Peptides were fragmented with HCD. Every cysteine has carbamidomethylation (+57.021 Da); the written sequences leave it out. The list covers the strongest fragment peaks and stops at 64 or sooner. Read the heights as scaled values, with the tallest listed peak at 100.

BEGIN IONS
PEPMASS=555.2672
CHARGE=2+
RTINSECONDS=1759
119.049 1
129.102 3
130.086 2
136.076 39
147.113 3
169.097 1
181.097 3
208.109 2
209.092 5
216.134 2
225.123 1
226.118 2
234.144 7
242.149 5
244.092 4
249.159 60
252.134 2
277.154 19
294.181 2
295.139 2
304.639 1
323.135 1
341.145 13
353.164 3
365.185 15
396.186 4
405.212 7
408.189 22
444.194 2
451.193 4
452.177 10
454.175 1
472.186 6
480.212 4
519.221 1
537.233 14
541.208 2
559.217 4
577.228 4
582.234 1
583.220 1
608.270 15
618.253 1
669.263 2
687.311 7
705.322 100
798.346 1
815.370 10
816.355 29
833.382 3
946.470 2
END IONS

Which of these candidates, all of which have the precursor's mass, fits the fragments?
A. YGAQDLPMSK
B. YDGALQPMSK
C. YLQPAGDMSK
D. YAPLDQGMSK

Candidate C.

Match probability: 99%
Identified fragments:
y1 147.113
y2 234.144
y3 365.185
y4 480.212
y5 537.233
y6 608.270
y6²⁺ 304.639
y7 705.322
y7²⁺ 353.164
y8 833.382
y9 946.470
b2 277.154
b3 405.212
y1-H2O 129.102
y1-NH3 130.086
y2-H2O 216.134
y5-H2O 519.221
y7-H2O 687.311
y8-H2O 815.370
y8-NH3 816.355
y8-H2O²⁺ 408.189
a2 249.159
int. PA 169.097
int. QP 226.118
int. LQ 242.149
int. AGD 244.092
int. PAGD 341.145
int. PAGDM 472.186
int. PAGDMS 559.217
Y immonium 136.076